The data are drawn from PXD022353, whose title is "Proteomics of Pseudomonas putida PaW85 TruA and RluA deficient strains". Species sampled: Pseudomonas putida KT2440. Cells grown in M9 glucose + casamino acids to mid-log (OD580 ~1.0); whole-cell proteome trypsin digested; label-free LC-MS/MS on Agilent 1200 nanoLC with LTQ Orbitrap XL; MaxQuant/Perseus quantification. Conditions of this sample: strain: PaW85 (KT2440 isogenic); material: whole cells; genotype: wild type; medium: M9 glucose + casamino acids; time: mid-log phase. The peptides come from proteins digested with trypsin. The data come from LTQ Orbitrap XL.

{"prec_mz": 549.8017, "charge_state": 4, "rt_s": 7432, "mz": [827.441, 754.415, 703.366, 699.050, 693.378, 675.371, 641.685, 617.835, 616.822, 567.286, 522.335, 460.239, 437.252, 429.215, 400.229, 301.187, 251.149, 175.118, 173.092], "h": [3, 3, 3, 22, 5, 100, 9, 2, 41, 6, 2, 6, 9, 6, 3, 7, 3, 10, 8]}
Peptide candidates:
#1 TATLRPNPLVVDRFSEPQR, probability 99%
Mods: none
Chemical formula: C96H158N30O29
Theoretical neutral mass: 2195.1811 Da
Mass error: -1.5 ppm
Bonds covered: 10 of 18
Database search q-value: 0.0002
Protein match: Proline iminopeptidase (pip, Q88D01)
Residues the ladder does not order: L4-R5, P6-N7, P8-L9, V11-D12, R13-E16, P17-Q18
Identified fragments:
- y1, 175.118
- y3, 400.229
- y7(2+), 460.239
- y9(2+), 567.286
- y10(2+), 616.822
- y14(2+), 827.441
- y16(3+), 641.685
- y17(3+), 675.371
- y18(3+), 699.050
- b2, 173.092
- b7, 754.415